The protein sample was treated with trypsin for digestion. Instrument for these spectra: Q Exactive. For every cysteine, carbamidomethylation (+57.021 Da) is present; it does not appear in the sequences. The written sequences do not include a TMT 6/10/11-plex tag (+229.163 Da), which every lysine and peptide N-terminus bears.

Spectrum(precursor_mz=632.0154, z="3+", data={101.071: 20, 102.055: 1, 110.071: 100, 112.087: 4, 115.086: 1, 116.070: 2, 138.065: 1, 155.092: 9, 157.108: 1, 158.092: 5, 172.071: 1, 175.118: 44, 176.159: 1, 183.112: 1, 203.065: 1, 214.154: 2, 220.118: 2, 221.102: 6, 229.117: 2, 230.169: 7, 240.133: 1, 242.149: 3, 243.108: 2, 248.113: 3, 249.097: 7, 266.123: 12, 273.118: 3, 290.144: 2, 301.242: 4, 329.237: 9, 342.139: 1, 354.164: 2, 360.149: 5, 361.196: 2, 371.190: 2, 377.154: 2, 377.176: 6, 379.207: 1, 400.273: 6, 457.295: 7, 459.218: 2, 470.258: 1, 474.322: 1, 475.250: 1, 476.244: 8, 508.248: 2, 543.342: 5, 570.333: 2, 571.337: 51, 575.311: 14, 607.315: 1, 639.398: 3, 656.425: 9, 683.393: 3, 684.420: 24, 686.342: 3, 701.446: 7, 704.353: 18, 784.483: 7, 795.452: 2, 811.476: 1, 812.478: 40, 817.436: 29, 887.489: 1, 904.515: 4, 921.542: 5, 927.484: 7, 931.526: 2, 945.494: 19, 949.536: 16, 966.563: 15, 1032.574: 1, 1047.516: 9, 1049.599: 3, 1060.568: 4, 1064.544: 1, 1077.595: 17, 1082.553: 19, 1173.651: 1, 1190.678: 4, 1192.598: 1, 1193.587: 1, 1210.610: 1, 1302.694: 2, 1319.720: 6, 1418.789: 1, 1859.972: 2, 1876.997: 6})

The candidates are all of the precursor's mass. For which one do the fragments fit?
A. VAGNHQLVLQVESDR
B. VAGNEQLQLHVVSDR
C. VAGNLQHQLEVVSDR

Chosen: C (VAGNLQHQLEVVSDR).

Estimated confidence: confident, 99%
Matched peaks: imm(Q) = 101.071, imm(E) = 102.055, imm(H) = 110.071, imm(R-17) = 112.087, y1-18 = 157.108, y1-17 = 158.092, internal GN = 172.071, y1 = 175.118, internal SD = 203.065, internal LQ-28 = 214.154, internal EV = 229.117, intact tag = 230.169, internal LQ = 242.149, internal AGN = 243.108, internal QH = 266.123, y2-17 = 273.118, y2 = 290.144, a1 = 301.242, b1 = 329.237, y3-17 = 360.149, internal QLE = 371.190, y3 = 377.176, internal LQH = 379.207, b2 = 400.273, b3 = 457.295, y4-17 = 459.218, internal QLEV = 470.258, y4 = 476.244, internal HQLE = 508.248, a4 = 543.342, b4 = 571.337, y5 = 575.311, a5 = 656.425, b5 = 684.420, y6-18 = 686.342, y6 = 704.353, a6 = 784.483, b6-17 = 795.452, b6 = 812.478, y7 = 817.436, a7 = 921.542, y8-18 = 927.484, b7-18 = 931.526, y8 = 945.494, b7 = 949.536, a8 = 1049.599, b8-17 = 1060.568, y9-18 = 1064.544, b8 = 1077.595, y9 = 1082.553, b9-17 = 1173.651, b9 = 1190.678, y10-18 = 1192.598, y10-17 = 1193.587, y10 = 1210.610, b10-17 = 1302.694, b10 = 1319.720, b11 = 1418.789